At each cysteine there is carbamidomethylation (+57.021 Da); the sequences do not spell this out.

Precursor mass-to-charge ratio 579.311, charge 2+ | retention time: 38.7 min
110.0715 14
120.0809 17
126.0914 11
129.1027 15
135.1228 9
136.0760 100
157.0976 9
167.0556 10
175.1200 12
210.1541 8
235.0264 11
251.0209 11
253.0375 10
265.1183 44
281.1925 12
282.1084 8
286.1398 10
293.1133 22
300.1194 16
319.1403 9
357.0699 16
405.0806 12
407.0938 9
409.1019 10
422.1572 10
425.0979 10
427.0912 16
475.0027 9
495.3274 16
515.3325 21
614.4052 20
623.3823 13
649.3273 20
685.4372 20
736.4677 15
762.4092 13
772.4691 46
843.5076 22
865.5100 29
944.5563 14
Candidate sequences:
1) YEELQTLAGK[Label:13C(6)] | 0.99
Modifications: a heavy SILAC label on K10 | Molecular formula: C45[13C]6H82N12O18 | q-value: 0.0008 | From protein: Keratin, type II cytoskeletal 8 (Krt8, P11679) | Location: 292-301 | Protein's organism: Mus musculus | Measured neutral mass: 1156.607 Da
Interpreted peaks:
m/z 135.12: y1-H2O
m/z 136.08: Imm-Y
m/z 210.15: y2
m/z 265.12: a2
m/z 281.19: y3
m/z 293.11: b2
m/z 422.16: b3
m/z 495.33: y5
m/z 623.38: y6
m/z 736.47: y7
m/z 865.51: y8

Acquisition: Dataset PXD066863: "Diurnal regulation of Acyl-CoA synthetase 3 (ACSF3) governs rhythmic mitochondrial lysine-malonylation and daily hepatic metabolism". The specimen is from Mus musculus. Conditions of this sample: material: liver; genotype: Acsf3 knockdown (sh-Acsf3); time: 21 hour; extract: anti-malonyl-lysine antibody enrichment; spike-in: heavy SILAC liver reference mix. Digested with trypsin. These are HCD spectra acquired on Orbitrap Exploris 480.